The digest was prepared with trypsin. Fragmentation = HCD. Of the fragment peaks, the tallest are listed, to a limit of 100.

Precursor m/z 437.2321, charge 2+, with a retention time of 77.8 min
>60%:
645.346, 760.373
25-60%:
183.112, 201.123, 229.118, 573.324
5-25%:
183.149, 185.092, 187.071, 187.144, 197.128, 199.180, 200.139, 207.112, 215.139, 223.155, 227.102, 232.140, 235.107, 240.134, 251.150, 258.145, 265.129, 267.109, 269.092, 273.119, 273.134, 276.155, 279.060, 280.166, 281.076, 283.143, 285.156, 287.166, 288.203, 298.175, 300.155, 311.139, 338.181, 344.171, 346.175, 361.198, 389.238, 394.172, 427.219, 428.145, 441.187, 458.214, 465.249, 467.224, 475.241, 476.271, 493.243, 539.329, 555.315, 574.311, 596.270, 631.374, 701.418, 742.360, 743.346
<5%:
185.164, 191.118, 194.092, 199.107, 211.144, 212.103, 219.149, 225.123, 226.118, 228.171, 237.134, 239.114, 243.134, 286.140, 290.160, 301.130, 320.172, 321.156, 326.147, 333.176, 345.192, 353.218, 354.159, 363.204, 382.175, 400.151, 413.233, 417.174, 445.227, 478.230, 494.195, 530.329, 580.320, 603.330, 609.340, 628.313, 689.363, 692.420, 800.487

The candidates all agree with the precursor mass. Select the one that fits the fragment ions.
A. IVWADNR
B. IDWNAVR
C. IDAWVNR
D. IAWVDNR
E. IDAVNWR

E
Matched b and y ions by option: 1 for A, 3 for B, 5 for C, 1 for D and 7 for E.

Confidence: 0.99
Fragment matches:
- y2 +WR, 361.198
- y3 +N, 475.241
- y4 +V, 574.311
- y5 +A, 645.346
- y6 +D, 760.373
- b2 +ID, 229.118
- b3 +A, 300.155
- y2-NH3, 344.171
- y3-NH3, 458.214
- y6-H2O, 742.360
- y6-NH3, 743.346
- a2, 201.123
- internal AVN, 285.156
- internal DAV, 286.140
Probable co-eluting peptide: KAYFVKPSIEK, 3+, precursor 437.25. Ions: b2 200.139, y2 276.155, b3 363.204, y3 389.238, y4 476.271, y5 573.324, b5 609.340, y6 701.418, y7 800.487